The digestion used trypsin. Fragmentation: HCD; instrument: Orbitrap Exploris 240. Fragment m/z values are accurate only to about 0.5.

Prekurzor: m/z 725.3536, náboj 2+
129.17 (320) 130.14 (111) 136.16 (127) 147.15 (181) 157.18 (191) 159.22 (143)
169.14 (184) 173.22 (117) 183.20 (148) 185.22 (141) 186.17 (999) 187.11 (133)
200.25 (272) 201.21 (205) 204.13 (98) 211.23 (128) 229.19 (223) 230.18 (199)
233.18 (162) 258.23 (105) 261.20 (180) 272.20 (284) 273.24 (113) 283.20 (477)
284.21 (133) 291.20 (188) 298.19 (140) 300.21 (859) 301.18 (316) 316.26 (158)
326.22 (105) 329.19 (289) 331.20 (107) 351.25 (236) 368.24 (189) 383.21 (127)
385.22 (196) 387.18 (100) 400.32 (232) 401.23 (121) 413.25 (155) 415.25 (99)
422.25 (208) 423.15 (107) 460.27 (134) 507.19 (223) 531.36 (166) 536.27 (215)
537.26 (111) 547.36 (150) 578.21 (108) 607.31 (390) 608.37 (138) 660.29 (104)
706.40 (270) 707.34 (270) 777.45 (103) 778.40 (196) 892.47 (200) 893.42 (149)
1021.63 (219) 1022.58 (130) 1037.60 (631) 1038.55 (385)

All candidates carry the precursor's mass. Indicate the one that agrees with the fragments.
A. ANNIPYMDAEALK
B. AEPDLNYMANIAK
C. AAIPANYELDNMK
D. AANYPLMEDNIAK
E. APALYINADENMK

Option A: ANNIPYMDAEALK.

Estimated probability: 0.98
Peak labels:
- 186.17: b2+
- 300.21: b3+
- 1037.60: y9+
- 283.20: b3-NH3+
- 1038.55: y9+ iso1
- 129.17: y1-H2O+
- 272.20: a3+
- 385.22: a4+
- 169.14: b2-NH3+
- 147.15: y1+
- 531.36: y5+
- 413.25: b4+
- 460.27: y4+
- 136.16: Imm-Y
- 331.20: y3+
- 777.45: y7+